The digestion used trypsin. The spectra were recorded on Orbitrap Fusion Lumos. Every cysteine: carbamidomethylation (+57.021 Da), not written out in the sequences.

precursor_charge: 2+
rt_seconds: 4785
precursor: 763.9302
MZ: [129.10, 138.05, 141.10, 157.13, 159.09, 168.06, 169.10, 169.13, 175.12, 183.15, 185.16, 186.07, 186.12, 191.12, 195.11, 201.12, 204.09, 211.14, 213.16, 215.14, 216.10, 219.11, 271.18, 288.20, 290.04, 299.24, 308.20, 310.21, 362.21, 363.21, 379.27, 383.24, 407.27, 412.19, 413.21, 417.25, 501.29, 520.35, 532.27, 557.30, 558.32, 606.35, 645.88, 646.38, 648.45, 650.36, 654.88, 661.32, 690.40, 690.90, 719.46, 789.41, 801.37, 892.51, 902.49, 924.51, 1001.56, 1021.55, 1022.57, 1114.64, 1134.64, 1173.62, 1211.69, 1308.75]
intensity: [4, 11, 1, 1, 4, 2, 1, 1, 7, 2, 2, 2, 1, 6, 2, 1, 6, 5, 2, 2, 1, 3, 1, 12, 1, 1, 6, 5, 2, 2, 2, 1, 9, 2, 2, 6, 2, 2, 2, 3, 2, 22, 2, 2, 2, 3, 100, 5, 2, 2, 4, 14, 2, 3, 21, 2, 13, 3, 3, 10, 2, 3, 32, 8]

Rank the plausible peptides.
FAPPLVIKEDELR
Certainty: confident

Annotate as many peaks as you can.
internal-AP-CO (141.10) | internal-AP (169.10) | y1 (175.12) | internal-PL-CO (183.15) | internal-LV-CO (185.16) | a2 (191.12) | internal-PP (195.11) | internal-PL (211.14) | internal-LV (213.16) | b2 (219.11) | y2-NH3 (271.18) | y2 (288.20) | internal-PPL (308.20) | internal-PLV (310.21) | internal-PPLV (407.27) | y3 (417.25) | y8^2 (501.29) | internal-PPLVI (520.35) | y4 (532.27) | y10^2 (606.35) | y11-H2O^2 (645.88) | y11-H2O^2 M+1 (646.38) | y11^2 (654.88) | y5 (661.32) | y12^2 (690.40) | y12^2 M+1 (690.90) | y6 (789.41) | y7 (902.49) | y8 (1001.56) | y9 (1114.64) | y10 (1211.69) | y11 (1308.75)

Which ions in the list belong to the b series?
b2.

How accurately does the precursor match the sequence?
m/z calculated: 763.9325. Resulting error: -3.0 ppm.